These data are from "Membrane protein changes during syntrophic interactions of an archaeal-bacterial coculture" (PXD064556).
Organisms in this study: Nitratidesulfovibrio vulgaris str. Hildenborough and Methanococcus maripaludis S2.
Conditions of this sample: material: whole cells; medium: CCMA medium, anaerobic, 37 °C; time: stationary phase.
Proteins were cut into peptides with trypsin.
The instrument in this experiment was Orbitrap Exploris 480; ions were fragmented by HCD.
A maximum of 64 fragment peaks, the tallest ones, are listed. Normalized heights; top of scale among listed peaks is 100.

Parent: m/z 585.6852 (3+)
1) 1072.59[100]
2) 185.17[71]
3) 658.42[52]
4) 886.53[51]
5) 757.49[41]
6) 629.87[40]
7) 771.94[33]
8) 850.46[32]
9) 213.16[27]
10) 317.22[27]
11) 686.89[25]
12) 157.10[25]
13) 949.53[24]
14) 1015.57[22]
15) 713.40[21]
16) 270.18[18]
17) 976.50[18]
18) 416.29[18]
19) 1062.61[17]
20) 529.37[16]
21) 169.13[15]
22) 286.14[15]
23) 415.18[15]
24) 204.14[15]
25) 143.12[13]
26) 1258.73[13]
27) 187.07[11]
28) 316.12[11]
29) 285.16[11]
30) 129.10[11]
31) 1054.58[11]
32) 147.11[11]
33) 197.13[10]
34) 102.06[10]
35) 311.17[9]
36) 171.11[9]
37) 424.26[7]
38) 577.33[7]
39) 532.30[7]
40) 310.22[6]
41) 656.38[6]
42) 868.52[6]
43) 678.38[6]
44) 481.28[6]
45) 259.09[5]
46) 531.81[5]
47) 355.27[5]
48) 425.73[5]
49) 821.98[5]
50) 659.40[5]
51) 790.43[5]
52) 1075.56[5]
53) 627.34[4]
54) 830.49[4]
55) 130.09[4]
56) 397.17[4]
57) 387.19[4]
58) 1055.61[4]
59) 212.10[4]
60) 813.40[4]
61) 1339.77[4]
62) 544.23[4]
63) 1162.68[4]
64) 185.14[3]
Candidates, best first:
1. LVGINPVIVHGGGPQIGK | very strong, 99%
Theoretical neutral mass: 1754.0203 Da; Bonds covered: 12 of 17; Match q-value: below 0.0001; Protein match: Acetylglutamate kinase (argB, Q72C18); Precursor neutral mass: 1754.034 Da; Order not fixed by the main ion series: L1-V2, P6-V7, G12-Q15
Ions assigned:
m/z 129.10: y1-H2O
m/z 130.09: y1-NH3
m/z 143.12: internal GI-CO
m/z 147.11: y1
m/z 157.10: internal VG
m/z 169.13: internal PV-CO
m/z 171.11: internal GI
m/z 185.17: a2
m/z 197.13: internal PV
m/z 204.14: y2
m/z 212.10: internal NP
m/z 213.16: b2
m/z 270.18: b3
m/z 285.16: internal GIN
m/z 310.22: internal PVI
m/z 311.17: internal NPV
m/z 317.22: y3
m/z 424.26: internal INPV
m/z 425.73: y9++
m/z 531.81: y11++
m/z 532.30: y11++ iso1
m/z 577.33: b6-NH3
m/z 629.87: y13++
m/z 656.38: y7
m/z 678.38: y14-NH3++
m/z 686.89: y14++
m/z 713.40: y8
m/z 771.94: y16++
m/z 850.46: y9
m/z 949.53: y10
m/z 1062.61: y11
m/z 1258.73: y13